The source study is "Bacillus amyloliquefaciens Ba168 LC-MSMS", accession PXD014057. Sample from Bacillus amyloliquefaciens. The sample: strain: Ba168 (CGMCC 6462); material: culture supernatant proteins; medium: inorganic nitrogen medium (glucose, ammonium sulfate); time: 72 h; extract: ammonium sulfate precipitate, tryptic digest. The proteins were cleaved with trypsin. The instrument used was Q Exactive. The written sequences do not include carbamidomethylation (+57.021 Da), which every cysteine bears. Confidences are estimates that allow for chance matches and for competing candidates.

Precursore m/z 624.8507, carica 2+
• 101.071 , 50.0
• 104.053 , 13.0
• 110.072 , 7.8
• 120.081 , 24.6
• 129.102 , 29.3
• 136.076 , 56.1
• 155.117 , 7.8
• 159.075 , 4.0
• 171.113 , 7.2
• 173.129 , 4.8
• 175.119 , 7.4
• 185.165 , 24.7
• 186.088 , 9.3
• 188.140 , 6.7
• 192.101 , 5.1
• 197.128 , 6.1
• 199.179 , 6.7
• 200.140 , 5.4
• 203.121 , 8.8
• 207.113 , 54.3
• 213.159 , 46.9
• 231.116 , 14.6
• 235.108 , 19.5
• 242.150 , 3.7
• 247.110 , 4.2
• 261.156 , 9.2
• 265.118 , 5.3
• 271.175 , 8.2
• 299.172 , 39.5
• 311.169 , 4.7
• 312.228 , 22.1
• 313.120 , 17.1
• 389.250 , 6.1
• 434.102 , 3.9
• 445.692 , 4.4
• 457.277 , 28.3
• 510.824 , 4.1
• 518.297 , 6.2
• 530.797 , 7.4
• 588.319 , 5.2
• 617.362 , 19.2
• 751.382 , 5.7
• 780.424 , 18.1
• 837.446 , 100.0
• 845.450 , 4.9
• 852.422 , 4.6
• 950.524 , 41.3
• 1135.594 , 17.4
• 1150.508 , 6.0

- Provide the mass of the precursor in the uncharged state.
  M = (m/z − 1.00728) × 2 = 1247.687 Da.

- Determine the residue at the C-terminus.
  R = arginine.

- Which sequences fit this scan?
  * LGQLGYVETIR 0.99

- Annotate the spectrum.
  101.071 imm(Q)
136.076 imm(Y)
171.113 b2
175.119 y1
186.088 int(GQ)
242.150 int(QL)
271.175 a3
299.172 b3
389.250 y3
518.297 y4
530.797 y9-18^2
617.362 y5
780.424 y6
837.446 y7
950.524 y8

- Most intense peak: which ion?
  Peak at m/z 837.446, assigned y7: the last 7 residues (GYVETIR), charge 1+.